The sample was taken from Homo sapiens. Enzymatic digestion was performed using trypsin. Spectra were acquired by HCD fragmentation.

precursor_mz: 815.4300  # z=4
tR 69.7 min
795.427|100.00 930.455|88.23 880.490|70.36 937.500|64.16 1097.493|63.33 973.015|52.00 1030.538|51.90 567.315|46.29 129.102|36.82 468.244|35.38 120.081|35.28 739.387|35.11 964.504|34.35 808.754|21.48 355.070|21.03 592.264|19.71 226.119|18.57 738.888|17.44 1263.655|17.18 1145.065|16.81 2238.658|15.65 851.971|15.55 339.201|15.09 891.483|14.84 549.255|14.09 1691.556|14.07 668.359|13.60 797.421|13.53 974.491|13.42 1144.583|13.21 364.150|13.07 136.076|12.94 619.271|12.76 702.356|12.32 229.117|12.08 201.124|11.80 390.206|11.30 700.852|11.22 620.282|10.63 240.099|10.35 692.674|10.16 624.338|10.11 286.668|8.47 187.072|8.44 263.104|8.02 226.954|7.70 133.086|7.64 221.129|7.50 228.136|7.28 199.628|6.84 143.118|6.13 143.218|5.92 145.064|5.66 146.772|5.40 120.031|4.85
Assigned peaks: {"imm F": 120.081, "a2": 129.102, "DA internal": 187.072, "VT internal": 201.124, "PQ internal": 226.119, "LN internal": 228.136, "EV internal": 229.117, "FD internal": 263.104, "PQI internal": 339.201, "TFD internal": 364.150, "y3": 390.206, "PQIE internal": 468.244, "PQIEV internal": 567.315, "b6": 624.338, "PQIEVT internal": 668.359, "y14^2": 738.888, "y15^2": 795.427, "y16^2": 851.971, "y17^2": 880.490, "y8": 891.483, "y18^2": 937.500, "y19-NH3^2": 964.504, "y19^2": 973.015, "y20^2": 1030.538, "y22^2": 1144.583, "y12": 1263.655}
Best match: GVPQIEVTFDIDANGILNVSAVDKSTGKENK 0.90
Molecular formula: C141H232N38O50 | Calculated monoisotopic mass: 3257.6780 Da | Explained intensity: 60% | Protein match: Heat shock cognate 71 kDa protein (HSPA8, P11142) | Location: 470-500 | Order not shown by the fragments: G1-E6, V7-F9, D10-I11, N18-V19, S20-D23, K24-K28, E29-K31